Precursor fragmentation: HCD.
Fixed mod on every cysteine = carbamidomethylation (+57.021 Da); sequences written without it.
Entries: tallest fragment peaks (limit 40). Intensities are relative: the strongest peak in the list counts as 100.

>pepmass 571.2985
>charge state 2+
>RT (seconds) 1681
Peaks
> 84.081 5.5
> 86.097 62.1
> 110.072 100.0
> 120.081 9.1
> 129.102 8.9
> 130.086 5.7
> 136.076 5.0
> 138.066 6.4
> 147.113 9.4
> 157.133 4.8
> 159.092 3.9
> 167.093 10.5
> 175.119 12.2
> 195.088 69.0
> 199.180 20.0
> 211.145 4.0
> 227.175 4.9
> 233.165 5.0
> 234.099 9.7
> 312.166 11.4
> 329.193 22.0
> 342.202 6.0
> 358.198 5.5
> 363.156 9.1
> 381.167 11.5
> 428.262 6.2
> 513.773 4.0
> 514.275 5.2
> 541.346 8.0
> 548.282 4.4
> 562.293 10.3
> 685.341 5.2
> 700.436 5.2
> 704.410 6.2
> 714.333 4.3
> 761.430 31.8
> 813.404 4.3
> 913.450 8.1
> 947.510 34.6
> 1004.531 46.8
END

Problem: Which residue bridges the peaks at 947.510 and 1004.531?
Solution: The residue matching the gap of 57.021 is glycine (G), residue mass 57.021.

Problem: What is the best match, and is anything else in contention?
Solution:
1) HGWGYLVPGR (99%)

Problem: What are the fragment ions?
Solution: 86.097 immonium L/I; 110.072 immonium H; 136.076 immonium Y; 159.092 immonium W; 167.093 a2; 175.119 y1; 195.088 b2; 312.166 y3-NH3; 329.193 y3; 363.156 b3-H2O; 381.167 b3; 428.262 y4; 541.346 y5; 562.293 precursor-H2O^2; 704.410 y6; 714.333 b6; 761.430 y7; 813.404 b7; 947.510 y8; 1004.531 y9

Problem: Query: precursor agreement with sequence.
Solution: Theory gives m/z 571.2987; the error is then -0.4 ppm.

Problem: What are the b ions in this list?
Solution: b2, b3, b6 and b7.

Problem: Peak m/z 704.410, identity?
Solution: At m/z 704.410 the ion is y6, which denotes the last 6 residues (YLVPGR), charge 1+.